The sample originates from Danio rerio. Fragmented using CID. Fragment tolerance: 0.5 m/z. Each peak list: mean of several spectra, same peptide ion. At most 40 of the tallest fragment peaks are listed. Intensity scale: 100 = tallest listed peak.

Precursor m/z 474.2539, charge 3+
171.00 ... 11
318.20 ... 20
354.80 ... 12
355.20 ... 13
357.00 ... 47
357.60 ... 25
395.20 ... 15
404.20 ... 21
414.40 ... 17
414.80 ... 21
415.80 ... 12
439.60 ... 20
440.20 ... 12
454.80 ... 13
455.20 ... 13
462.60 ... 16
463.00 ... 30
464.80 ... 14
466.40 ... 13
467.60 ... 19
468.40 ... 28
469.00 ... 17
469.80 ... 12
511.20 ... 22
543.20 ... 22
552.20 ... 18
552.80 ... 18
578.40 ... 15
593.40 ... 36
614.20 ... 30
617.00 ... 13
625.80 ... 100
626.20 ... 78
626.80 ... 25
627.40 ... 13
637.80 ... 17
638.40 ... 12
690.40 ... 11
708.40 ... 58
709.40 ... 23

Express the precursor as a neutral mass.
1419.740 Da, calculated as (m/z − 1.00728) × 3.

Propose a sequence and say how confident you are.
GIFPGAAVDGEFIK
Probability: 99%

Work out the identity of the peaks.
y12²⁺ = 625.80 | y6 = 708.40 | b8²⁺ = 357.00 | y5 = 593.40 | b7 = 614.20 | parent-H2O³⁺ = 468.40 | y6 M+1 = 709.40 | b6 = 543.20 | b9²⁺ = 414.80 | y7²⁺ = 404.20 | b3 = 318.20 | y8²⁺ = 439.60 | y11²⁺ = 552.20 | b13²⁺ = 637.80 | y6²⁺ = 354.80 | b2 = 171.00

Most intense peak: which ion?
m/z 625.80 is due to y12²⁺, that is, the last 12 residues (FPGAAVDGEFIK), charge 2+.

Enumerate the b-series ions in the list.
b2, b3, b6, b7, b8, b9 and b13.

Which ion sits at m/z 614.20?
m/z 614.20 = b7; the first 7 residues (GIFPGAA), charge 1+.

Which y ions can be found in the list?
y5, y6, y7, y8, y11 and y12.